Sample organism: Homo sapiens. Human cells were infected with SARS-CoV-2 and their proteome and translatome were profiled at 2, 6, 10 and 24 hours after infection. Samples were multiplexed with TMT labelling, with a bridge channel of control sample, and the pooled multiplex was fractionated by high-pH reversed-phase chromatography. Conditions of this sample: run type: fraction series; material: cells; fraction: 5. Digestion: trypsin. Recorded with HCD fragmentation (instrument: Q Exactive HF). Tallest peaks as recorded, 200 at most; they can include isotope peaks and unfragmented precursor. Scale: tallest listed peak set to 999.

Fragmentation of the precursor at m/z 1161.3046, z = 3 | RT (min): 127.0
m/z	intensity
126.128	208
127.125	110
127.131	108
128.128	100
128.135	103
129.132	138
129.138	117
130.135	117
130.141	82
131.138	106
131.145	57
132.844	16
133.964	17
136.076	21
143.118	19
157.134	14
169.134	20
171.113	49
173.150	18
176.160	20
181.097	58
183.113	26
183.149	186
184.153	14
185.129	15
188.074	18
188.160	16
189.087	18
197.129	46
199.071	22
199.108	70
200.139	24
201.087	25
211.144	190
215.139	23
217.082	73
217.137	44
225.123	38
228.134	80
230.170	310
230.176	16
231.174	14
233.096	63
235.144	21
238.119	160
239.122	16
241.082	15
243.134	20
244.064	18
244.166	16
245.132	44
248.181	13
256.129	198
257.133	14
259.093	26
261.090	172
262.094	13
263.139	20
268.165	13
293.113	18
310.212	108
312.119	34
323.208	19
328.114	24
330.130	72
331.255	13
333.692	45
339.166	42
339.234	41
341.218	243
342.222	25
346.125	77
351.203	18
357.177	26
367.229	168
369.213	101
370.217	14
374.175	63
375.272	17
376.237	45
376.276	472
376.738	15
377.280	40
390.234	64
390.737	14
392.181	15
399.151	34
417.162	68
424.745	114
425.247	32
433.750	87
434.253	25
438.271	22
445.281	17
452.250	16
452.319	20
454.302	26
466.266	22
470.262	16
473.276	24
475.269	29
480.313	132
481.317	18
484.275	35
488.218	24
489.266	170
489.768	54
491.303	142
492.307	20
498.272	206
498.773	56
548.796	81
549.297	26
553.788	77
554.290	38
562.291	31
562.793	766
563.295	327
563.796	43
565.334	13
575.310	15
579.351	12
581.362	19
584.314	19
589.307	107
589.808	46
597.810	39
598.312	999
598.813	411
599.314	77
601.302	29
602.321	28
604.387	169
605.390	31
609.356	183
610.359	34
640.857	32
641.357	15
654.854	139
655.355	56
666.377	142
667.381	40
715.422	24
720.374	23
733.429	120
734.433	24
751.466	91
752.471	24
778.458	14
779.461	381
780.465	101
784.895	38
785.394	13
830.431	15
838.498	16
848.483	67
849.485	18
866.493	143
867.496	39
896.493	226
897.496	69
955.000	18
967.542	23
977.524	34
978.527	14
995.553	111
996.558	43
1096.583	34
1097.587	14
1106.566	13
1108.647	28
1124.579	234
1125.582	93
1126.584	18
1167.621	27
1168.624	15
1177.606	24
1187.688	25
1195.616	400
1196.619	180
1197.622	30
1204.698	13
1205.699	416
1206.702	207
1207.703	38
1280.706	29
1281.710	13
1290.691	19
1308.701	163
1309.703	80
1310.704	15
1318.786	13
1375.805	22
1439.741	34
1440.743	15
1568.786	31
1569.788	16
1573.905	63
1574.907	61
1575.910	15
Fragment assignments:
y1 +K[TMT6plex]: 376.276
y2 +D: 491.303
y3 +L: 604.387
y4 +E: 733.429
y5 +Y: 896.493
y7 +IV: 1108.647
y8 +P: 1205.699
y9 +I: 1318.786
y10 +G: 1375.805
y12 +PT: 1573.905
b1 +[TMT6plex]-H: 367.229
b2 +L: 480.313
b3 +E: 609.356
b4 +G: 666.377
b4++: 333.692
b5 +L: 779.461
b5++: 390.234
b6 +S: 866.493
b6++: 433.750
b7++ +E: 498.272
b8 +E: 1124.579
b8++: 562.793
b9 +A: 1195.616
b9++: 598.312
b10 +I: 1308.701
b10++: 654.854
b11 +M: 1439.741
b11++: 720.374
b12 +E: 1568.786
b12++: 784.895
b15++ +LNL: 955.000
y4-H2O: 715.422
y8-H2O: 1187.688
y12-H2O++: 778.458
b6-H2O: 848.483
b6-H2O++: 424.745
b7-H2O: 977.524
b7-H2O++: 489.266
b8-H2O: 1106.566
b8-H2O++: 553.788
b9-H2O: 1177.606
b9-H2O++: 589.307
b10-H2O: 1290.691
a1: 339.234
a2: 452.319
a3: 581.362
a5: 751.466
a6: 838.498
a8: 1096.583
a9: 1167.621
a10: 1280.706
GL-CO internal: 143.118
AI-CO internal: 157.134
GL internal: 171.113
PT-H2O internal: 181.097
LP-CO internal: 183.149
AI internal: 185.129
SE-CO internal: 189.087
SE-H2O internal: 199.071
PT internal: 199.108
LN-CO internal: 200.139
EA internal: 201.087
LP internal: 211.144
LE-CO internal: 215.139
SE internal: 217.082
IM-CO internal: 217.137
LE-H2O internal: 225.123
LN internal: 228.134
ME-CO internal: 233.096
VY-CO internal: 235.144
PTG-H2O internal: 238.119
EE-H2O internal: 241.082
LE internal: 243.134
IM internal: 245.132
PTG internal: 256.129
EE internal: 259.093
ME internal: 261.090
VY internal: 263.139
GIP internal: 268.165
YE internal: 293.113
PIV internal: 310.212
EEA-H2O internal: 312.119
SEE-H2O internal: 328.114
EEA internal: 330.130
ELN-H2O internal: 339.166
LNL internal: 341.218
SEE internal: 346.125
ELN internal: 357.177
LPTG internal: 369.213
IME internal: 374.175
VYE internal: 392.181
SEEA internal: 417.162
LNLP internal: 438.271
PTGIP internal: 466.266
ELNL internal: 470.262
PIVY internal: 473.276
MELN internal: 488.218
PTGIPI internal: 579.351
PIVYE internal: 602.321
Y immonium: 136.076
whole tag: 230.170
reporter: 126.128
reporter: 127.125
reporter: 127.131
reporter: 128.128
reporter: 128.135
reporter: 129.132
reporter: 129.138
reporter: 130.135
reporter: 130.141
reporter: 131.138
reporter: 131.145
LP-CO internal M+1: 184.153
whole tag M+1: 231.174
PTG-H2O internal M+1: 239.122
PTG internal M+1: 257.133
ME internal M+1: 262.094
LNL internal M+1: 342.222
LPTG internal M+1: 370.217
y1 M+1: 377.280
b5++ M+1: 390.737
b6-H2O++ M+1: 425.247
b6++ M+1: 434.253
b2 M+1: 481.317
b7-H2O++ M+1: 489.768
y2 M+1: 492.307
b7++ M+1: 498.773
b8-H2O++ M+1: 554.290
b8++ M+1: 563.295
b8++ M+2: 563.796
b9-H2O++ M+1: 589.808
b9++ M+1: 598.813
b9++ M+2: 599.314
y3 M+1: 605.390
b3 M+1: 610.359
b10++ M+1: 655.355
b4 M+1: 667.381
y4 M+1: 734.433
a5 M+1: 752.471
b5 M+1: 780.465
b12++ M+1: 785.394
b6-H2O M+1: 849.485
b6 M+1: 867.496
y5 M+1: 897.496
b7-H2O M+1: 978.527
a8 M+1: 1097.587
b8 M+1: 1125.582
b8 M+2: 1126.584
a9 M+1: 1168.624
b9 M+1: 1196.619
b9 M+2: 1197.622
y8 M+1: 1206.702
y8 M+2: 1207.703
a10 M+1: 1281.710
b10 M+1: 1309.703
b10 M+2: 1310.704
b11 M+1: 1440.743
b12 M+1: 1569.788
y12 M+1: 1574.907
y12 M+2: 1575.910
Call: [TMT6plex]-HLEGLSEEAIMELNLPTGIPIVYELDK[TMT6plex] (firm)
PTMs: a TMT 6/10/11-plex tag on the N-terminus and a TMT 6/10/11-plex tag on K27
Chemical formula: C152[13C]8H259N33[15N]2O48S
Mass error: +2.5 ppm
Intensity explained: 93%
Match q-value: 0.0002
Protein's organism: Homo sapiens
Order not fixed by the main ion series: L13-L15, P16-T17, I21-V22